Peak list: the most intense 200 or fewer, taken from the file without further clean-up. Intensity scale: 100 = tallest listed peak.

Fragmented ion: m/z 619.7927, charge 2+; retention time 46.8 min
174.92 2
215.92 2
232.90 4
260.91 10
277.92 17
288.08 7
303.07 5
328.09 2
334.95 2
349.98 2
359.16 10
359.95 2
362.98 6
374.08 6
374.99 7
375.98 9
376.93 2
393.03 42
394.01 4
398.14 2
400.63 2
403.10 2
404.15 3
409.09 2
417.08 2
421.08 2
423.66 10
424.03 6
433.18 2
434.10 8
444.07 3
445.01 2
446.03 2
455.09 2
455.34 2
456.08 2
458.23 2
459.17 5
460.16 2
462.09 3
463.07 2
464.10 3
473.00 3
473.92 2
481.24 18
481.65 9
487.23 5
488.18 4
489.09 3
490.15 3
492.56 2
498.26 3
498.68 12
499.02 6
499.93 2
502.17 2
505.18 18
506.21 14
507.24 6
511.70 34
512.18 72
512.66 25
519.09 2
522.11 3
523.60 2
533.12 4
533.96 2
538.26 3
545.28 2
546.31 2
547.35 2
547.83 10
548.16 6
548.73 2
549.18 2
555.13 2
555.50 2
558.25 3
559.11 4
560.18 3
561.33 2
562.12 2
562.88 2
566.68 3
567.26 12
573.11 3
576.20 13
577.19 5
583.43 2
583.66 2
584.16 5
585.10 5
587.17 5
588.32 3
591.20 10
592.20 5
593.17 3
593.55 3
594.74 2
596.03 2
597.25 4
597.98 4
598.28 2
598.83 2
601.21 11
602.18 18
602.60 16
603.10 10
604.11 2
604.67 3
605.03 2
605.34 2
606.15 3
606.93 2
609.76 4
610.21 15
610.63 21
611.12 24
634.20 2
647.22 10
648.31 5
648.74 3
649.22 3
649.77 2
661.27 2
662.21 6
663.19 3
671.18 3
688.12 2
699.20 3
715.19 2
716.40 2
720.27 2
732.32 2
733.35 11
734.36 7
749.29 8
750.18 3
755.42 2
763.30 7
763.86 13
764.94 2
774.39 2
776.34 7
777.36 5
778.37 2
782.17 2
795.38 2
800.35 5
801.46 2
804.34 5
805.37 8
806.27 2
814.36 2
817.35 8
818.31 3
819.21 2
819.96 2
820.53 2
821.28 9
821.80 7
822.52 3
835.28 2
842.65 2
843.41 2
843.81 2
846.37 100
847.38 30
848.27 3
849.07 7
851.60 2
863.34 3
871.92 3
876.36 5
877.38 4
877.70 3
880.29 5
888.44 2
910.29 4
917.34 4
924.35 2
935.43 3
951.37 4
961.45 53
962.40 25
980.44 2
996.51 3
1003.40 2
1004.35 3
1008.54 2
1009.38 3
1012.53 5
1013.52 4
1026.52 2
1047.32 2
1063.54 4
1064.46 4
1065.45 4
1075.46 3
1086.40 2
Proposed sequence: YNDPENFALR
Confidence: 99%
PTMs: none | Formula: C55H79N15O18 | Calculated monoisotopic mass: 1237.5728 Da | Error: -1.5 ppm | Matched intensity: 37% | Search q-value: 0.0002 | Measured neutral mass: 1237.571 Da | Order taken from the database: E5-N6
Peak assignments: 260.91 b(2)-17 | 277.92 b(2) | 288.08 y(2) | 359.16 y(3) | 375.98 b(3)-17 | 376.93 b(3)-17 13C | 393.03 b(3) | 394.01 b(3) 13C | 423.66 y(7)^2+ | 462.09 a(4) | 481.24 y(8)^2+ | 490.15 b(4) | 506.21 y(4) | 507.24 y(4) 13C | 591.20 a(5) | 601.21 b(5)-18 | 602.18 b(5)-17 | 610.63 parent-18^2+ | 715.19 b(6)-18 | 733.35 b(6) | 749.29 y(6) | 750.18 y(6) 13C | 846.37 y(7) | 847.38 y(7) 13C | 880.29 b(7) | 951.37 b(8) | 961.45 y(8) | 962.40 y(8) 13C | 1064.46 b(9) | 1075.46 y(9)

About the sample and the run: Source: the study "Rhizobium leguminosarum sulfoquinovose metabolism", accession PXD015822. The sample comes from Rhizobium cf. leguminosarum. Sample conditions: material: whole cell lysate; treatment: sulfoquinovose. Protease used: trypsin. The peptide ions were fragmented by CID; the mass spectrometer was LTQ Orbitrap Elite. Low-resolution MS/MS; allow 0.5 m/z on fragment masses.